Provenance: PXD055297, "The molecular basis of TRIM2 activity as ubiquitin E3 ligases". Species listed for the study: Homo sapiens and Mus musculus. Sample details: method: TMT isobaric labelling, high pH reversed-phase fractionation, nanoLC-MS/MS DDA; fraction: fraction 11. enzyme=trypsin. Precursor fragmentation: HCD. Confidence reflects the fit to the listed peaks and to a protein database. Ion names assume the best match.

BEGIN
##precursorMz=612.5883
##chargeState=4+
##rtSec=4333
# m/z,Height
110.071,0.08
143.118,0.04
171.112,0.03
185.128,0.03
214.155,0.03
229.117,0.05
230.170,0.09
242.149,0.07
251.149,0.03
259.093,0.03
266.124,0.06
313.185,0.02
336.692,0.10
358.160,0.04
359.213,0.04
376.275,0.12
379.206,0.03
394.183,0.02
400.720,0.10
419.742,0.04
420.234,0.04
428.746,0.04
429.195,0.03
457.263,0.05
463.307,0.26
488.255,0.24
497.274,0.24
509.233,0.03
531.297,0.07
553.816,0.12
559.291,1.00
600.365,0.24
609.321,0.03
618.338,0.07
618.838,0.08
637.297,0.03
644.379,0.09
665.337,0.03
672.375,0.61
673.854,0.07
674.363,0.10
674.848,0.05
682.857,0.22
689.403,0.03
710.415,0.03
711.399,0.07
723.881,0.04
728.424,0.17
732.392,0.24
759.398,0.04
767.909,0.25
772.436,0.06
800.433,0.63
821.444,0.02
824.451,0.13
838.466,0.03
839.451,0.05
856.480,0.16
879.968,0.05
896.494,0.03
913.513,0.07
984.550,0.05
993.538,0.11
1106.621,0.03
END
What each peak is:
  110.071 imm H
  143.118 int(AV-CO)
  171.112 int(AV)
  185.128 int(AI)
  214.155 int(IQ-CO)
  229.117 int(VE)
  230.170 cleaved tag
  242.149 int(IQ)
  251.149 int(LH)
  259.093 int(EE)
  266.124 int(HQ)
  313.185 int(AIQ)
  358.160 int(VEE)
  359.213 b1
  376.275 y1
  379.206 int(LHQ)
  394.183 int(HQQ)
  419.742 y5-H2O²⁺
  420.234 y5-NH3²⁺
  428.746 y5²⁺
  429.195 int(AVEE)
  463.307 y2
  488.255 b2
  497.274 y6²⁺
  509.233 int(EELH)
  531.297 a3
  553.816 y7²⁺
  559.291 b3
  600.365 y3
  618.338 y8²⁺
  618.838 y8²⁺ M+1
  644.379 a4
  672.375 b4
  673.854 y9-H2O²⁺
  682.857 y9²⁺
  710.415 y4-H2O
  711.399 y4-NH3
  723.881 y10-NH3²⁺
  728.424 y4
  732.392 y10²⁺
  759.398 y11-NH3²⁺
  767.909 y11²⁺
  772.436 a5
  800.433 b5
  824.451 y12²⁺
  838.466 y5-H2O
  839.451 y5-NH3
  856.480 y5
  879.968 y13-NH3²⁺
  896.494 b6-NH3
  913.513 b6
  984.550 b7
  993.538 y6
  1106.621 y7
First choice: (tmt)-EEAIQLAVEELHQQHSK(tmt)
Match probability: 99%
PTMs: a TMT 6/10/11-plex tag on the N-terminus and a TMT 6/10/11-plex tag on K17
Calculated mass: 2446.3222 Da
Mass error: +0.8 ppm
Share of listed intensity explained: 92%
Bond coverage: 16 of 16
Species: Mus musculus